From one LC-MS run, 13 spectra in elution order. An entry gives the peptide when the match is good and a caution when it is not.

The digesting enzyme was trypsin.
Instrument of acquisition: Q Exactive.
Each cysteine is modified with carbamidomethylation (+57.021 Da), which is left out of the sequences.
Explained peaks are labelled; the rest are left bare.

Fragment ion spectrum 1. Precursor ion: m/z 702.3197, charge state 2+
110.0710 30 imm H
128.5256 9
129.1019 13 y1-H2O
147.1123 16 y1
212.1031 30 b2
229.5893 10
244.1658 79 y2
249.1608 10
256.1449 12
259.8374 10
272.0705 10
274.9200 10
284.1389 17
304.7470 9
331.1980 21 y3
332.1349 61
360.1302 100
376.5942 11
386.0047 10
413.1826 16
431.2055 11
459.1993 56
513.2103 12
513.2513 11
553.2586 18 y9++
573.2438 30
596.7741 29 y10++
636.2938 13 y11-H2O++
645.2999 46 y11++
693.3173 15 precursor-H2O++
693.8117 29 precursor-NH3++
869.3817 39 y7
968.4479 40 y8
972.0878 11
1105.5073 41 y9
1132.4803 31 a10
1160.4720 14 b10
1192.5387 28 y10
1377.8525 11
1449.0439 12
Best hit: NPSHVNELCSPK, carrying a sodium ion in place of a proton (+21.982 Da) at an undetermined site
P(correct): 90%

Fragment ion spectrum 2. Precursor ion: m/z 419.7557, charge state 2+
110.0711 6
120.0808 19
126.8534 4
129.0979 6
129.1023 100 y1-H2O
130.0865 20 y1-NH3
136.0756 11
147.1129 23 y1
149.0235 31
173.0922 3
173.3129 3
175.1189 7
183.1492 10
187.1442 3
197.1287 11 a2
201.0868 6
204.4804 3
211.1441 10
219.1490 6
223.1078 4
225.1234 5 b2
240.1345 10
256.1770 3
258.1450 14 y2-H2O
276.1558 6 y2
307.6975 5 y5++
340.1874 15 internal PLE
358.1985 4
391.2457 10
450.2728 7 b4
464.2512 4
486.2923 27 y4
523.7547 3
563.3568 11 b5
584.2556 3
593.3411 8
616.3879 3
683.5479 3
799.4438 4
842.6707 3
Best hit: Q(-17.03)LKPLEK
P(correct): 75%
Competing matches: other (prob. 25%)

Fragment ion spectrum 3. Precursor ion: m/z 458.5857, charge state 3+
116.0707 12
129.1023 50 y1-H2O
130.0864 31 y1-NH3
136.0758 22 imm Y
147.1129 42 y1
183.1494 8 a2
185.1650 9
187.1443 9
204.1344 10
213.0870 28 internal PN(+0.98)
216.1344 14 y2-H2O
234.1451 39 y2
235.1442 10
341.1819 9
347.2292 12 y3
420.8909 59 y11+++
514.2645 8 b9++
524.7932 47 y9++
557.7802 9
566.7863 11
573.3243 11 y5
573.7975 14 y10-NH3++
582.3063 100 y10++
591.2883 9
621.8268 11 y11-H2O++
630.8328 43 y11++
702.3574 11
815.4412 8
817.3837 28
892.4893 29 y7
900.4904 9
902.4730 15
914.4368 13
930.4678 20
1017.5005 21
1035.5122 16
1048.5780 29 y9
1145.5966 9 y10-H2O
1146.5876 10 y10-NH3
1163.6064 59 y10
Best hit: IPN(+0.98)GVYRPELSK
P(correct): 99%
Error: +0.1 ppm

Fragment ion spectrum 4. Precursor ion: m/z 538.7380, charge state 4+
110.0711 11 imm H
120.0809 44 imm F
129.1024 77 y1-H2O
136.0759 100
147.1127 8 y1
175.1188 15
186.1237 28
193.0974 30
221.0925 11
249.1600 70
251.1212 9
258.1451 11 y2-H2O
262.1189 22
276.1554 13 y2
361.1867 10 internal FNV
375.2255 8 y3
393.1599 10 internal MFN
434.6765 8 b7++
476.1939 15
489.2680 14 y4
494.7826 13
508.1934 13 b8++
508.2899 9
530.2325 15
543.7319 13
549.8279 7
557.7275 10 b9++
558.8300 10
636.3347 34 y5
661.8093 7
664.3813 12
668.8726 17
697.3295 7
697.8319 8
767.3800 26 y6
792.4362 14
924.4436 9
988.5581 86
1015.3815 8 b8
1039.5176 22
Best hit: DDKHEQDM(+15.99)VN(+0.98)GVMFNVEK
P(correct): 90%
Error: -0.9 ppm

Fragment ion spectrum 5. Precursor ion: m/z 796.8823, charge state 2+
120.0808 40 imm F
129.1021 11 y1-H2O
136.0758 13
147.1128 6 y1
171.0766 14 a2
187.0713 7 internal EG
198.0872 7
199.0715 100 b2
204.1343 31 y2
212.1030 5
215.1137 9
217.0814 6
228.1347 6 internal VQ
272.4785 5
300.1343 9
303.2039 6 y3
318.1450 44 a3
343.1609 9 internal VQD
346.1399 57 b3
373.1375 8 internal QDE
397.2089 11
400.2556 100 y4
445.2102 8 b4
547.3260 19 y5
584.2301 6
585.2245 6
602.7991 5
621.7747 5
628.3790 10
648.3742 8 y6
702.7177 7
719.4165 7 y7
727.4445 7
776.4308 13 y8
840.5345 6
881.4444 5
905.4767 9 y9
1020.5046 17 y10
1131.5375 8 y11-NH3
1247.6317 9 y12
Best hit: (+26.02)-DGFVQDEGATFPVGK
P(correct): 90%
Error: -1.1 ppm

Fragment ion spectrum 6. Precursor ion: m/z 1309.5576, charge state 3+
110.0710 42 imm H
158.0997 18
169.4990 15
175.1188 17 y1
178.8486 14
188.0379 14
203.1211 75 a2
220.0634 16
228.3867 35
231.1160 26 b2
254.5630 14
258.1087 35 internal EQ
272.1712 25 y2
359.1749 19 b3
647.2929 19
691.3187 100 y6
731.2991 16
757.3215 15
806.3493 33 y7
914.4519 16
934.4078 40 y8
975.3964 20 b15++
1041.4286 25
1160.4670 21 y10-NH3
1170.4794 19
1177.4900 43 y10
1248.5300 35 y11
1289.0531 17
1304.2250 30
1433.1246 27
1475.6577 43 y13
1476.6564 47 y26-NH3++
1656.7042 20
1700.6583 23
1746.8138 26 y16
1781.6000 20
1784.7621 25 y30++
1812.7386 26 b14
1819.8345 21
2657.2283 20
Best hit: MVQEQCCQNQLEELHCATGINLANEQDSCATPR and a sodium ion in place of a proton (+21.982 Da), position not fixed by the fragments
P(correct): 40%
Competing matches: other (prob. 60%)

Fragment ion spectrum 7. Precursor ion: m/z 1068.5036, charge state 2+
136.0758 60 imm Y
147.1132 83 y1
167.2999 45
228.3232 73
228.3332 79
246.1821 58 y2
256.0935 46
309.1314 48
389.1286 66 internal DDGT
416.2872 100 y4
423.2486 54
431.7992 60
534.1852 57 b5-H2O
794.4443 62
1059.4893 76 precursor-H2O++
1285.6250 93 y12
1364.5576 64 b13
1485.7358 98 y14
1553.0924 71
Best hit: YDDGTVSITSTSDLQDGLVK with a sodium ion in place of a proton (+21.982 Da); the site is not settled
P(correct): 40%
Competing matches: other (prob. 60%)

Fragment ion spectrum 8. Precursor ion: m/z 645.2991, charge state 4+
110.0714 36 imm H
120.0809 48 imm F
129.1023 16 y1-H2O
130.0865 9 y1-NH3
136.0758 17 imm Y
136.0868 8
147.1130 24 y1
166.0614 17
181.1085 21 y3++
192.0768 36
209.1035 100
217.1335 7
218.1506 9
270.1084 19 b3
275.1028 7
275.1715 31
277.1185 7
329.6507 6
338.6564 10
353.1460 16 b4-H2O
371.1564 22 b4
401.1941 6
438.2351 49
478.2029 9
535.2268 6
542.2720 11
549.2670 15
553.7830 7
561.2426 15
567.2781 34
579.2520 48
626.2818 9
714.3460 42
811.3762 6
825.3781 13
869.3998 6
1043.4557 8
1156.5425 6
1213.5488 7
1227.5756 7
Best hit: DGPTEESALIGHFCGYEKPEDVK
P(correct): 35%
Competing matches: other (prob. 65%)

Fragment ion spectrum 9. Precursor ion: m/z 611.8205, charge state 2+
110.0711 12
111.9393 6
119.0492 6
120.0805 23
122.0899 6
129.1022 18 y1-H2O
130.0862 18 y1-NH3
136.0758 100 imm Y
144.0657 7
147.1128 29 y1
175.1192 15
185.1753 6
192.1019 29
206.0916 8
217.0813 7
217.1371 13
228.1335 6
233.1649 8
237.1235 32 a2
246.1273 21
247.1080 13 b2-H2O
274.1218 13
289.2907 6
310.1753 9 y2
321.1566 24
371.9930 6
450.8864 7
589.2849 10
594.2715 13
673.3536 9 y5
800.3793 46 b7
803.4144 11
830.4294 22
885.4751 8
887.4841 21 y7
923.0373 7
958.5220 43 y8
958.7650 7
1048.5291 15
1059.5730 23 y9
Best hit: YTATLLDIYK, carrying a sodium ion in place of a proton (+21.982 Da) at an undetermined site
P(correct): 90%

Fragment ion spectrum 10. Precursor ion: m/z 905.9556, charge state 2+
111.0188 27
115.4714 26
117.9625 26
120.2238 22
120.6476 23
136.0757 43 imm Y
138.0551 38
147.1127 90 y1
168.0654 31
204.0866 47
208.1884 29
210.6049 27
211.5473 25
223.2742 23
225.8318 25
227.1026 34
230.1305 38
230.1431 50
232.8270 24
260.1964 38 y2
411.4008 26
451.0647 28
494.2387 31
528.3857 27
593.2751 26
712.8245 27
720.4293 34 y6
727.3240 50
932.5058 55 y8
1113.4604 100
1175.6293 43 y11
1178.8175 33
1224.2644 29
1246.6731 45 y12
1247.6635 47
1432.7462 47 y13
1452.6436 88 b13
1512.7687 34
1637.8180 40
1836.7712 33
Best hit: YSQWAGSVPDLPEVIK, carrying a sodium ion in place of a proton (+21.982 Da) at an undetermined site
P(correct): 90%

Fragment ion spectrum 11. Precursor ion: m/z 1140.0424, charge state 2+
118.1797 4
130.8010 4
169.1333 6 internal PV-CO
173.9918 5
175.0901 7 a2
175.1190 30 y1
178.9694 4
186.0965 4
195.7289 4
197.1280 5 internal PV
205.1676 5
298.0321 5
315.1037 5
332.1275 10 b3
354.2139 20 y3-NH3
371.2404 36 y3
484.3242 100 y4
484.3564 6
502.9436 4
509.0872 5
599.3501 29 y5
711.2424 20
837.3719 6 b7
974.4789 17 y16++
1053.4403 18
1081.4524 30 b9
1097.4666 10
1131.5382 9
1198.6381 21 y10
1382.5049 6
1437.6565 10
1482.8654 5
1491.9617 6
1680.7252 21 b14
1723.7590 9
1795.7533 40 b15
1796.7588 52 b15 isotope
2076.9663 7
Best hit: AMELLQEEDLIEEDDIPVR + a sodium ion in place of a proton (+21.982 Da) (site open)
P(correct): 40%
Competing matches: other (prob. 60%)

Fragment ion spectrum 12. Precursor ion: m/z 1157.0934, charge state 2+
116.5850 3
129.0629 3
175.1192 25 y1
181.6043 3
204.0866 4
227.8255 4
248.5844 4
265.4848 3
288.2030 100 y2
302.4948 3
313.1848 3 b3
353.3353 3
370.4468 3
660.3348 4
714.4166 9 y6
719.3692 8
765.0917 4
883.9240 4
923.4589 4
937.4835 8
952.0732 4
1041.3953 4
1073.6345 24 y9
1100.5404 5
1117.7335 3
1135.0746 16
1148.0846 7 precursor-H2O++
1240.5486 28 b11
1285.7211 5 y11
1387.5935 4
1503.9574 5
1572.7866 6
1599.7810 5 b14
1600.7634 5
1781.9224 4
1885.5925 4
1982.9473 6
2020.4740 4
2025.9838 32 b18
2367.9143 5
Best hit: ALQEATYQTPDFIVPLTDLR with a sodium ion in place of a proton (+21.982 Da); the site is not settled
P(correct): 40%
Competing matches: other (prob. 60%)

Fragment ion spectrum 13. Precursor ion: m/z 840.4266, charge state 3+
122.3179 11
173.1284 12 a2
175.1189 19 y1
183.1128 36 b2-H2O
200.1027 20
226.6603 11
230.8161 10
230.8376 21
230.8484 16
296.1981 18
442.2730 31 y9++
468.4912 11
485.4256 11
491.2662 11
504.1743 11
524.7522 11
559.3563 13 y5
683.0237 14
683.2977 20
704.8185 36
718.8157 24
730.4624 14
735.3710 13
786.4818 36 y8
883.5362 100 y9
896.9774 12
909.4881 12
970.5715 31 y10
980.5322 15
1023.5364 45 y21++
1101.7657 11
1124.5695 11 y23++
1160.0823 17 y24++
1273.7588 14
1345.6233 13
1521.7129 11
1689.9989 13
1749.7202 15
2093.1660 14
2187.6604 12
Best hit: VTASDPLEALGSEGALSPGGLASLLR plus a calcium ion in place of two protons (+37.947 Da), site not determined
P(correct): 40%
Competing matches: other (prob. 60%)